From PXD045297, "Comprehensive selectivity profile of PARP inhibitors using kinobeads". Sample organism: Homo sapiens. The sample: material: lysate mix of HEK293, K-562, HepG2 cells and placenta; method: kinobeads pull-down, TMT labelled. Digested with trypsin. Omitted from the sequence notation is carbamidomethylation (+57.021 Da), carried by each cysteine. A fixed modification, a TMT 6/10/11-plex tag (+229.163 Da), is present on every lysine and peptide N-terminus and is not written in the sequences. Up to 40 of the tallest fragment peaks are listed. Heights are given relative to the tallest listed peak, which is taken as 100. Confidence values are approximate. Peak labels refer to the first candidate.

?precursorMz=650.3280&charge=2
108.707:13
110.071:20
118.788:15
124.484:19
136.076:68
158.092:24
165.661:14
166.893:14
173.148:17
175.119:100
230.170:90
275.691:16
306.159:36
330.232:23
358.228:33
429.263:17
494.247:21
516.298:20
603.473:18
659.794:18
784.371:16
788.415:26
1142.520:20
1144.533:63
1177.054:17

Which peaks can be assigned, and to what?
175.119 [y1 +R], 784.371 [y7], 358.228 [b1 +Q], 429.263 [b2 +A], 516.298 [b3 +S], 788.415 [b6 +GQS], 158.092 [y1-NH3], 330.232 [a1], 136.076 [immonium Y], 230.170 [tag ion]

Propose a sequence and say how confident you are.
QASGQSYSSR (prob. 99%)

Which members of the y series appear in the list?
y1 and y7.

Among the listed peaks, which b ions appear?
b1, b2, b3 and b6.